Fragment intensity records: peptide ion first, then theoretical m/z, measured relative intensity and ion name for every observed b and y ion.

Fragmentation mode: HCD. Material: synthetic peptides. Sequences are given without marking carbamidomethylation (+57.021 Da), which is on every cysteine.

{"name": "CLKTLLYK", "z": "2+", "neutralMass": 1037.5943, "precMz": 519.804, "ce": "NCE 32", "mz_array": [147.113, 274.122, 310.176, 383.247, 402.217, 423.260, 503.265, 536.344, 616.349, 637.392, 729.433, 765.487, 878.571, 892.496], "intensity_array": [100, 11, 46, 9, 7, 6, 12, 6, 17, 16, 30, 45, 4, 10], "annotation": ["y1", "b2", "y2", "y6 2+", "b3", "y3", "b4", "y4", "b5", "y5", "b6", "y6", "y7", "b7"]}

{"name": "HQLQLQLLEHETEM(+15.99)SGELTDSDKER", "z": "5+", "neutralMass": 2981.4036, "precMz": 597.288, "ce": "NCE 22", "mz_array": [175.119, 254.137, 266.125, 310.679, 317.661, 374.709, 379.209, 425.699, 432.257, 461.873, 482.241, 507.267, 546.762, 575.273, 618.789, 620.352, 627.271, 670.285, 692.306, 707.980, 745.674, 748.410, 788.360, 800.410, 826.055, 850.390, 861.494, 873.928, 963.474], "intensity_array": [6, 30, 11, 16, 8, 20, 11, 11, 5, 7, 26, 100, 14, 40, 50, 32, 10, 8, 18, 51, 84, 29, 18, 22, 9, 17, 9, 10, 8], "annotation": ["y1", "b4 2+", "b2", "b5 2+", "y5 2+", "b6 2+", "b3", "y7 2+", "y3", "y12 3+", "y8 2+", "b4", "y9 2+", "y10 2+", "y11 2+", "b5", "y16 3+", "y17 3+", "y12 2+", "y18 3+", "y19 3+", "b6", "y20 3+", "b13 2+", "y21 3+", "y7", "b7", "b14 2+", "y8"]}

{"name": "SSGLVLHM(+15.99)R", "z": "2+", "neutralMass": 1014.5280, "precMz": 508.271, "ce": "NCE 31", "mz_array": [175.071, 175.119, 232.093, 286.652, 322.154, 336.187, 345.177, 392.729, 421.239, 444.245, 459.213, 464.755, 557.329, 572.297, 671.366, 694.388, 784.450, 841.471, 928.503], "intensity_array": [17, 12, 41, 9, 18, 20, 48, 9, 29, 16, 56, 18, 3, 100, 75, 4, 8, 25, 2], "annotation": ["b2", "y1", "b3", "y4 2+", "y2", "y5 2+", "b4", "y6 2+", "y7 2+", "b5", "y3", "y8 2+", "b6", "y4", "y5", "b7", "y6", "y7", "y8"]}

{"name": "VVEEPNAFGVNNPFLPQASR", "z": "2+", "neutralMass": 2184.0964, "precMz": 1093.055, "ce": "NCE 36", "mz_array": [175.119, 199.144, 262.151, 328.187, 333.188, 457.229, 461.247, 558.299, 668.325, 671.383, 739.362, 818.452, 886.430, 915.505, 943.452, 1029.548, 1143.591, 1242.659, 1299.680, 1446.749, 1517.786, 1631.829, 1728.882, 1986.967], "intensity_array": [9, 22, 6, 9, 6, 3, 3, 100, 1, 12, 2, 3, 1, 41, 1, 10, 19, 5, 24, 13, 4, 2, 9, 1], "annotation": ["y1", "b2", "y2", "b3", "y3", "b4", "y4", "y5", "b6", "y6", "b7", "y7", "b8", "y8", "b9", "y9", "y10", "y11", "y12", "y13", "y14", "y15", "y16", "y18"]}

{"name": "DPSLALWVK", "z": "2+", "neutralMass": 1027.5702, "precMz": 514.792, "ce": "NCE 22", "mz_array": [147.113, 213.087, 246.181, 300.119, 408.753, 413.203, 432.261, 457.279, 484.240, 545.345, 597.324, 616.382, 729.466, 783.404, 816.498, 882.472, 913.551], "intensity_array": [17, 39, 13, 30, 12, 18, 21, 45, 21, 31, 12, 100, 30, 7, 53, 9, 1], "annotation": ["y1", "b2", "y2", "b3", "y7 2+", "b4", "y3", "y8 2+", "b5", "y4", "b6", "y5", "y6", "b7", "y7", "b8", "y8"]}

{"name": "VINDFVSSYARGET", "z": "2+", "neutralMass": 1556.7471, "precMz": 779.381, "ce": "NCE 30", "mz_array": [120.066, 213.160, 327.203, 442.230, 462.231, 485.235, 533.268, 589.298, 673.305, 688.366, 696.331, 783.363, 870.395, 969.464, 1116.532, 1231.559, 1252.632, 1345.602, 1458.686], "intensity_array": [2, 34, 10, 23, 10, 1, 11, 9, 1, 2, 12, 22, 100, 51, 21, 17, 1, 34, 2], "annotation": ["y1", "b2", "b3", "b4", "y4", "y9 2+", "y5", "b5", "y12 2+", "b6", "y6", "y7", "y8", "y9", "y10", "y11", "b11", "y12", "y13"]}

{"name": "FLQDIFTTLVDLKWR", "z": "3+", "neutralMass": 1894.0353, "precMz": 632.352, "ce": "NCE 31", "mz_array": [175.119, 261.160, 301.692, 361.198, 408.740, 465.282, 489.293, 504.245, 515.806, 566.330, 602.377, 639.864, 696.406, 717.404, 753.919, 816.473, 817.949, 874.491, 929.557, 1030.604, 1131.652, 1278.720], "intensity_array": [72, 100, 14, 34, 15, 15, 20, 27, 17, 46, 56, 81, 22, 69, 39, 91, 79, 14, 47, 63, 73, 54], "annotation": ["y1", "b2", "y4 2+", "y2", "y6 2+", "y7 2+", "y3", "b4", "y8 2+", "y9 2+", "y4", "y10 2+", "y11 2+", "y5", "y12 2+", "y6", "y13 2+", "y14 2+", "y7", "y8", "y9", "y10"]}

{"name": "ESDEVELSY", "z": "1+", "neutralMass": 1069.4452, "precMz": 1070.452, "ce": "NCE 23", "mz_array": [217.082, 269.113, 332.109, 382.197, 461.151, 511.240, 560.220, 610.308, 689.262, 739.351, 802.346, 889.379], "intensity_array": [1, 10, 7, 4, 22, 18, 52, 8, 85, 2, 100, 58], "annotation": ["b2", "y2", "b3", "y3", "b4", "y4", "b5", "y5", "b6", "y6", "b7", "b8"]}

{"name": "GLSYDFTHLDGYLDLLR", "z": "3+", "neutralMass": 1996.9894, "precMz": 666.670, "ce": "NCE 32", "mz_array": [171.113, 175.119, 258.145, 288.203, 401.287, 516.314, 607.830, 629.398, 658.354, 731.888, 789.402, 849.483, 870.933, 914.449, 964.510, 1077.594, 1214.653, 1315.700], "intensity_array": [58, 24, 20, 9, 40, 27, 51, 25, 37, 31, 56, 62, 28, 100, 84, 84, 27, 13], "annotation": ["b2", "y1", "b3", "y2", "y3", "y4", "y10 2+", "y5", "y11 2+", "y12 2+", "y13 2+", "y7", "y14 2+", "y15 2+", "y8", "y9", "y10", "y11"]}

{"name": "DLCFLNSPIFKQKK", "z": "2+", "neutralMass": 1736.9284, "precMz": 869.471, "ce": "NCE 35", "mz_array": [147.113, 229.118, 275.208, 389.149, 403.266, 531.361, 536.217, 678.430, 888.567, 975.599, 1089.641, 1202.726, 1349.794], "intensity_array": [80, 33, 22, 100, 21, 17, 24, 28, 43, 28, 41, 35, 13], "annotation": ["y1", "b2", "y2", "b3", "y3", "y4", "b4", "y5", "y7", "y8", "y9", "y10", "y11"]}

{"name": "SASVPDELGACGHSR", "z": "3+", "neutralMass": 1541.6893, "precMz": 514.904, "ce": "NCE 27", "mz_array": [159.076, 175.119, 246.108, 262.151, 345.177, 372.664, 399.210, 429.206, 456.231, 493.727, 551.241, 599.767, 616.262, 649.301, 687.299, 692.817, 744.321, 857.405, 986.447, 1101.474, 1198.527], "intensity_array": [10, 1, 8, 2, 1, 1, 1, 1, 3, 3, 4, 100, 4, 5, 2, 7, 15, 5, 3, 3, 3], "annotation": ["b2", "y1", "b3", "y2", "b4", "y7 2+", "y3", "y8 2+", "y4", "y9 2+", "y10 2+", "y11 2+", "y5", "y12 2+", "y6", "y13 2+", "y7", "y8", "y9", "y10", "y11"]}